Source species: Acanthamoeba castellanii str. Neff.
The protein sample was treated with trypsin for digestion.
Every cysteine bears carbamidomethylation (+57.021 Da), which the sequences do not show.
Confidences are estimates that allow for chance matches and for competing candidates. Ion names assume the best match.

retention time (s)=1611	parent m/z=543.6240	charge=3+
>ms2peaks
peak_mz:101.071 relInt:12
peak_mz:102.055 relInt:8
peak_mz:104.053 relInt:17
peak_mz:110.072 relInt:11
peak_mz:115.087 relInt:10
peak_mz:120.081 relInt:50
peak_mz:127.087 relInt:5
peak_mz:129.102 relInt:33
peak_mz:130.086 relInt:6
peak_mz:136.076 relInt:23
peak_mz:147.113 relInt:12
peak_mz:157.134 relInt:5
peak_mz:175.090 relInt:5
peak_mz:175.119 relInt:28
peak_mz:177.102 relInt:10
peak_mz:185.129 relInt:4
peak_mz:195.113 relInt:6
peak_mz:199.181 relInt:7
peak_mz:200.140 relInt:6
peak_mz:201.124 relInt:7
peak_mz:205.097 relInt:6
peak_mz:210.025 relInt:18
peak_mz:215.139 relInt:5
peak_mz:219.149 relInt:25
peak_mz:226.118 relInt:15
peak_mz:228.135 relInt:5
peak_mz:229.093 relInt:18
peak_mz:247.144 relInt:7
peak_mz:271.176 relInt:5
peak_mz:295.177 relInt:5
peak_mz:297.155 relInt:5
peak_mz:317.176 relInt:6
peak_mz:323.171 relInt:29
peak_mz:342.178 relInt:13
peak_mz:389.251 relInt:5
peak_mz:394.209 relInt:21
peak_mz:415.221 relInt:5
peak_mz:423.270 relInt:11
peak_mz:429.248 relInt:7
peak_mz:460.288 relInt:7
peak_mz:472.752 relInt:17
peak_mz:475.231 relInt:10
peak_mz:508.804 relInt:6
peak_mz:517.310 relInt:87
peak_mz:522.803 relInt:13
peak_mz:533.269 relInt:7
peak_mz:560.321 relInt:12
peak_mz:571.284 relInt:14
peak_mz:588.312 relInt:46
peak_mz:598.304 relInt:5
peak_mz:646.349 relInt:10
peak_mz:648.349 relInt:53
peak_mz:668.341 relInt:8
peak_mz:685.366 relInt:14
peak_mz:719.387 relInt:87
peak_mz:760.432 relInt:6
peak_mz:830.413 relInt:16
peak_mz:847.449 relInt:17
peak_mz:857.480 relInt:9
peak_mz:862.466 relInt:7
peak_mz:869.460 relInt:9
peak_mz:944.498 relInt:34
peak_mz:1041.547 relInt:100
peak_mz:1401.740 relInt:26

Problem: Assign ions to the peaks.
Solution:
y1+ +R 175.119
y3+ +TL 389.251
y4+ +A 460.288
y5+ +G 517.310
y6+ +M 648.349
y7+ +A 719.387
y8+ +Q 847.449
y9+ +P 944.498
y9++ 472.752
y10+ +P 1041.547
b2+ +FV 247.144
b4+ +NN 475.231
b5+ +L 588.312
b6+ +P 685.366
y2-NH3+ 271.176
y8-NH3+ 830.413
y8-H2O++ 415.221
b5-NH3+ 571.284
b6-NH3+ 668.341
a2+ 219.149
a5+ 560.321
int PP 195.113
int NL-CO 200.140
int TL 215.139
int PQ 226.118
int NL 228.135
int NN 229.093
int PQA 297.155
int PPQ 323.171
int NNL 342.178
int PPQA 394.209
imm. Q 101.071
imm. M 104.053
imm. F 120.081

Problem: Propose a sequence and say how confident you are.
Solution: {"FVNNLPPQAMGATLR": "high"}

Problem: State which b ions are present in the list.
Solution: b2, b4, b5 and b6.

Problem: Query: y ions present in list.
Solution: y1, y3, y4, y5, y6, y7, y8, y9 and y10.